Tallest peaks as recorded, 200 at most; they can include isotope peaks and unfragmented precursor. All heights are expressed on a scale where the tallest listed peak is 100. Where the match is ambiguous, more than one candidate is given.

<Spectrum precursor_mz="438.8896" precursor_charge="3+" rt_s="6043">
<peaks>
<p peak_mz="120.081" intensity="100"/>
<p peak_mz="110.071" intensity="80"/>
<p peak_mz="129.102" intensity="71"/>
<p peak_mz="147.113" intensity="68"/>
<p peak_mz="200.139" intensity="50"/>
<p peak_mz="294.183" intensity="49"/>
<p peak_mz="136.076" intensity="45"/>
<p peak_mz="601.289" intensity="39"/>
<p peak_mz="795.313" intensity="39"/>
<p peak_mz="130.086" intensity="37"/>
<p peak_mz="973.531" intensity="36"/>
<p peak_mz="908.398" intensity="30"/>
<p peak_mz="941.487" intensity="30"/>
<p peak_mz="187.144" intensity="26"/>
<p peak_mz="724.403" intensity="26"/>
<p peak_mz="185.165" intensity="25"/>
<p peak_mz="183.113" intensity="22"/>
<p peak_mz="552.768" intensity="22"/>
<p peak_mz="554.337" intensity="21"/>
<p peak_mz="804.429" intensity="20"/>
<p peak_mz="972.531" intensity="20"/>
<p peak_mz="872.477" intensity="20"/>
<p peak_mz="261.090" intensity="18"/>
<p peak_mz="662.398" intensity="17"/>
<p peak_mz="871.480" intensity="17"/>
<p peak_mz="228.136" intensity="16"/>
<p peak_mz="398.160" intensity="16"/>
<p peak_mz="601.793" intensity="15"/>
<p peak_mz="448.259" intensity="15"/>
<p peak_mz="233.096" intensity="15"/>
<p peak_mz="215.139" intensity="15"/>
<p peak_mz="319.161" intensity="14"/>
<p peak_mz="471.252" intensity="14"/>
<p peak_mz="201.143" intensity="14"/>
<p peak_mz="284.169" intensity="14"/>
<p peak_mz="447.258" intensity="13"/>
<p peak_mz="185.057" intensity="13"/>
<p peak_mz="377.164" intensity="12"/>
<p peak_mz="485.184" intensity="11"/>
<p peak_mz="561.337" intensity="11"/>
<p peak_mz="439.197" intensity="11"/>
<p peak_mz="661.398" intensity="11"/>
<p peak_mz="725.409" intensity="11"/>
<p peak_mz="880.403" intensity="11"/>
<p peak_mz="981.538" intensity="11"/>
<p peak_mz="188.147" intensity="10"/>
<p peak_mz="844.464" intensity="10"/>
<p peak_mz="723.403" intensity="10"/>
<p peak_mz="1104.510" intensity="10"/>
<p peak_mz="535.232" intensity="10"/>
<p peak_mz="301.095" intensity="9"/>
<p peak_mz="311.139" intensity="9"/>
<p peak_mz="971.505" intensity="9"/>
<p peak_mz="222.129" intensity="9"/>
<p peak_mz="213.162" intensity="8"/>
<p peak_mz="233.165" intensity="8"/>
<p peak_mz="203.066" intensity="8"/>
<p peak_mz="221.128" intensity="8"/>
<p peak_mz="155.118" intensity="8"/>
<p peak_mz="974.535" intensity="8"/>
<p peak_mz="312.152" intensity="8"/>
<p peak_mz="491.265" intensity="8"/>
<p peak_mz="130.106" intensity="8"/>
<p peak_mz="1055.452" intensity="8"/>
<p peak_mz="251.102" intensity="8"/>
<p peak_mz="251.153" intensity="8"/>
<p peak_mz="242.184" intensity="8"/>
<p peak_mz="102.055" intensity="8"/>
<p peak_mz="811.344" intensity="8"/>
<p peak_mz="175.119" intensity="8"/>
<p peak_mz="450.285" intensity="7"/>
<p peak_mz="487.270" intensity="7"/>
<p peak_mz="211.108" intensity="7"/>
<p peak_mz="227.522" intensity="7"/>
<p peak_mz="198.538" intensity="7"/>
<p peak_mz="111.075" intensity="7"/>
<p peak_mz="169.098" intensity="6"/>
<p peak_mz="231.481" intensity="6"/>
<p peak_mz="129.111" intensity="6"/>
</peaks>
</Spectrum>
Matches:
1) IPM(diox)HSYFIFK | 90%
PTMs: dioxidation on M3; Formula: C64H91N13O15S; Error: -0.7 ppm; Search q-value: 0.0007; Precursor neutral mass: 1313.647 Da; Stretches of unproven order: S5-Y6
Fragment matches: 110.071 -> immonium H | 111.075 -> immonium H+i | 120.081 -> immonium F | 129.102 -> y1-H2O | 130.086 -> y1-NH3 | 130.106 -> y1-H2O+i | 136.076 -> immonium Y | 147.113 -> y1 | 233.096 -> int(PM(diox)-CO) | 251.102 -> int(SY) | 261.090 -> int(PM(diox)) | 294.183 -> y2 | 301.095 -> int(M(diox)H) | 311.139 -> int(YF) | 471.252 -> y7(2+) | 485.184 -> int(PM(diox)HS) | 535.232 -> int(HSYF) | 552.768 -> y8(2+) | 554.337 -> y4 | 601.289 -> y9(2+) | 601.793 -> y9(2+)+i | 795.313 -> int(PM(diox)HSYF) | 804.429 -> y6 | 880.403 -> a7 | 908.398 -> b7 | 941.487 -> y7 | 1104.510 -> y8

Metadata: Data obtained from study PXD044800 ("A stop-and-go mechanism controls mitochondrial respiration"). Species: Saccharomyces cerevisiae. Sample conditions: material: mitochondria. The digestion used trypsin. Instrument: Orbitrap Exploris 480.